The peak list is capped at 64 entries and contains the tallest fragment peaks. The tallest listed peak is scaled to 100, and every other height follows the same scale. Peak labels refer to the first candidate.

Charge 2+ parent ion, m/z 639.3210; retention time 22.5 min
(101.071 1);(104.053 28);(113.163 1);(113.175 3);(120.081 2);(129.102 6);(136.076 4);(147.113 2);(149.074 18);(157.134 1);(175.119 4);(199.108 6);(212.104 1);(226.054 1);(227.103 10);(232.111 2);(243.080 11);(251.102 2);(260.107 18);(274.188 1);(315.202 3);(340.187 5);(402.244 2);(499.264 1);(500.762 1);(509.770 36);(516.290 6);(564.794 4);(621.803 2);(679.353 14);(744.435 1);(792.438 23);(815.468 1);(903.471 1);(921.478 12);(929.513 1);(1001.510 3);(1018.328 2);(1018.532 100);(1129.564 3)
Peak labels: 101.071 is imm Q | 104.053 is imm M | 136.076 is imm Y | 175.119 is y1 | 199.108 is internal PE-CO | 227.103 is internal PE | 232.111 is a2 | 243.080 is b2-NH3 | 260.107 is b2 | 274.188 is y2 | 340.187 is internal PEL | 402.244 is y3 | 499.264 is y4-NH3 | 500.762 is y8-H2O++ | 509.770 is y8++ | 516.290 is y4 | 564.794 is y9-H2O++ | 679.353 is y5 | 792.438 is y6 | 903.471 is y7-H2O | 921.478 is y7 | 1001.510 is y8-NH3 | 1018.532 is y8 | 1129.564 is y9-NH3
Call: MQPELYNQVR, probability 0.99
Precursor mass error: +3.2 ppm
Explained intensity: 86%
Source protein: PpiC-type peptidyl-prolyl cis-trans isomerase (Celly_0468, F0R9I1)
Protein positions: 376-385
Precursor neutral mass: 1276.627 Da
Residues whose order the peaks leave open: M1-Q2

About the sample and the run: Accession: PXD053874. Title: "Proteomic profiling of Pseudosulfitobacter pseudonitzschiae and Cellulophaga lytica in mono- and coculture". Species listed for the study: Cellulophaga lytica and Pseudosulfitobacter pseudonitzschiae. Sample conditions: material: cells from agar colonies; medium: RMAR agar (1.2% agar). Proteolysis was carried out with trypsin. Precursors were fragmented using HCD; instrument: Orbitrap Exploris 480.